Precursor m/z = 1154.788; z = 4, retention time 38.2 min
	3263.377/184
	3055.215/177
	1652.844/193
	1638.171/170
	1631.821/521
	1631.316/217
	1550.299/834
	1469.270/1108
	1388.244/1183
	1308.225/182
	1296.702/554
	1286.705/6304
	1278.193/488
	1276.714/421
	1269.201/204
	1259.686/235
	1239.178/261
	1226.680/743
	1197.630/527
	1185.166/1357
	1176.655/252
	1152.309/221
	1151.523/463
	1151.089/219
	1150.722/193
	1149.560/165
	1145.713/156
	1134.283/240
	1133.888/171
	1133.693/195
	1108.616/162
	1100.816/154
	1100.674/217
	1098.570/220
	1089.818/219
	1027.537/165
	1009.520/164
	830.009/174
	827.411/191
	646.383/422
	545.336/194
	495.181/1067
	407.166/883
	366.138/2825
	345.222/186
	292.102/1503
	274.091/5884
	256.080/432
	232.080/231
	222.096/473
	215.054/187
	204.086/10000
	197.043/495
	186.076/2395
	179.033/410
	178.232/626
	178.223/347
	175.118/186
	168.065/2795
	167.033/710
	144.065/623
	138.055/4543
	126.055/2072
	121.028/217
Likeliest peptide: TKQHGQFSLAVVSLN(HexNAc5Hex4NeuAc2)ITSLGLR isolated at M+1 (prob. 90%)
PTMs: an N-glycan of composition HexNAc5Hex4NeuAc2 on N15
Monoisotopic mass: 4614.1217 Da
Share of listed intensity explained: 75%
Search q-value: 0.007
Protein: Epidermal growth factor receptor (EGFR, P00533)
Protein positions: 430-451
Neutral mass: 4615.123 Da (M+1 peak)
What each peak is: 175.118 [y1 +R]; 345.222 [y3 +GL]; 545.336 [y5 +SL]; 646.383 [y6 +T]; 827.411 [b7]; 1027.537 [b9 +SL]; 1098.570 [b10 +A]; 1197.630 [b11 +V]; 1296.702 [b12 +V]; 1009.520 [b9-H2O]; 138.055 [HexNAc fragment]; 144.065 [HexNAc fragment]; 168.065 [HexNAc-2H2O]; 186.076 [HexNAc-H2O]; 204.086 [HexNAc]; 274.091 [NeuAc-H2O]; 292.102 [NeuAc]; 366.138 [HexHexNAc]; 1185.166 [Y0^2+]; 1286.705 [Y1^2+]; 1388.244 [Y2^2+]; 1469.270 [Y3^2+]; 1550.299 [Y4^2+]; 1631.316 [Y5^2+]; 1631.821 [Y5^2+ M+1]

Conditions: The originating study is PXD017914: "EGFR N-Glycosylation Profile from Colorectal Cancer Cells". Species: Homo sapiens. Experimental condition: material: EGFR immunoprecipitate from colorectal cancer cells (in-gel digest); extract: EGFR immunoprecipitation, ~170 kDa gel band. Proteins were digested with trypsin. MS2 spectra: HCD, acquired on Orbitrap Fusion.